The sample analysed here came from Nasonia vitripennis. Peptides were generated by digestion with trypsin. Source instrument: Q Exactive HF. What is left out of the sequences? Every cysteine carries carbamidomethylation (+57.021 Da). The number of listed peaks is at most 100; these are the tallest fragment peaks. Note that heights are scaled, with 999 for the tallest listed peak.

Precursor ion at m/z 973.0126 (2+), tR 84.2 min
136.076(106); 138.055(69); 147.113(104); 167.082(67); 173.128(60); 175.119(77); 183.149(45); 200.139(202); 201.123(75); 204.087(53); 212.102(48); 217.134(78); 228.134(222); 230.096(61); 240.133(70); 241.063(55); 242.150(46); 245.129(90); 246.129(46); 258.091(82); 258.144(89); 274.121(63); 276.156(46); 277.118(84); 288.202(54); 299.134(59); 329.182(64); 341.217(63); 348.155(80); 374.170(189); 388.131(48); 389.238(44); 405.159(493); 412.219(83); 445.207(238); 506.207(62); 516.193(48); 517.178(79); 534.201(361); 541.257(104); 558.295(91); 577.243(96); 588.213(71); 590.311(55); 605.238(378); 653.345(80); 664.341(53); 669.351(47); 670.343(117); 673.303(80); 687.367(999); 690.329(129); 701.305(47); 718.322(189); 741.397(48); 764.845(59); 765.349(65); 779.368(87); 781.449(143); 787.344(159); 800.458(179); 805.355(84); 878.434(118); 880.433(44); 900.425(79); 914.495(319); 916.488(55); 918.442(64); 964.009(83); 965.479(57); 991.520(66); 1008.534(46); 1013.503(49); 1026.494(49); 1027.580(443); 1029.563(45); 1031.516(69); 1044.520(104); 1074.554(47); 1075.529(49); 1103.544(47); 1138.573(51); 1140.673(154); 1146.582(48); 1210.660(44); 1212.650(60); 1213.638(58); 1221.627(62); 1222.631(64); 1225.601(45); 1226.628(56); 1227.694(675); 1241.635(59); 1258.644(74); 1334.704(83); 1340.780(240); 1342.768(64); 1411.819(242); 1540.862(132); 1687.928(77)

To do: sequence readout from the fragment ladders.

With m/z 973.0126 and charge 2+, the precursor has a neutral mass of 1944.011 Da.

Here is the y series, read from the C-terminus and starting from water plus a proton (19.018):
y1 147.113: +128.095 = K
y2 276.156: +129.043 = E
y3 389.238: +113.082 = L/I
y5 590.311: +201.073 = a gap that fits N + S (order open)
y6 687.367: +97.056 = P
y7 800.458: +113.091 = L/I
y8 914.495: +114.037 = N
y9 1027.580: +113.085 = L/I
y10 1140.673: +113.093 = L/I
y11 1227.694: +87.021 = S
y12 1340.780: +113.086 = L/I
y13 1411.819: +71.039 = A
y14 1540.862: +129.043 = E
y15 1687.928: +147.066 = F
Interval from the last y ion to the full peptide (MH+): 257.09 = a gap that fits C(+57.02) + P, or E + Q (order open)

b ladder as read from the N-terminus, with a proton (1.007) as the base:
b2 258.091: +257.084 = a gap that fits C(+57.02) + P, or E + Q (order open)
b3 405.159: +147.068 = F
b4 534.201: +129.042 = E
b5 605.238: +71.037 = A
b6 718.322: +113.084 = L/I
b7 805.355: +87.033 = S
b8 918.442: +113.087 = L/I
b9 1031.516: +113.074 = L/I
b11 1258.644: +227.128 = a gap that fits A + R, or L/I + N, or Q + V (order open)

Reading, N- to C-terminus: [gap 257.084]FEALSLLNLP[gap 201.073]LEK (unresolved stretches are given as masses). Read L as L or I.

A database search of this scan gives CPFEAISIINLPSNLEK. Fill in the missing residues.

257.084 Da is C(+57.02)P, whose residues add up to 257.083.
201.073 Da is SN, whose residues add up to 201.075.
Calculated mass 1944.003 Da; observed 1944.011 Da.

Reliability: firm
Explained peaks: y1 (147.11), y2 (276.16), y3 (389.24), y5 (590.31), y6 (687.37), y7 (800.46), y8 (914.50), y9 (1027.58), y10 (1140.67), y11 (1227.69), y12 (1340.78), y13 (1411.82), y14 (1540.86), y15 (1687.93), b2 (258.09), b3 (405.16), b4 (534.20), b5 (605.24), b6 (718.32), b7 (805.36), b8 (918.44), b9 (1031.52), b11 (1258.64), y2-H2O (258.14), y6-H2O (669.35), y6-NH3 (670.34), y11-NH3 (1210.66), b4-H2O (516.19), b7-H2O (787.34), b8-H2O (900.43), b9-H2O (1013.50), b11-NH3 (1241.64), a2 (230.10), a4 (506.21), a5 (577.24), a6 (690.33), prec-H2O(2+) (964.01), internal IS-CO (173.13), internal IN-CO (200.14), internal IS (201.12), internal PF-CO (217.13), internal IN (228.13), internal PF (245.13), internal FE (277.12), internal PSN (299.13), internal IIN (341.22), internal FEA (348.16), internal PFE (374.17), internal NLPS (412.22), internal PFEA (445.21), internal PFEAI (558.30)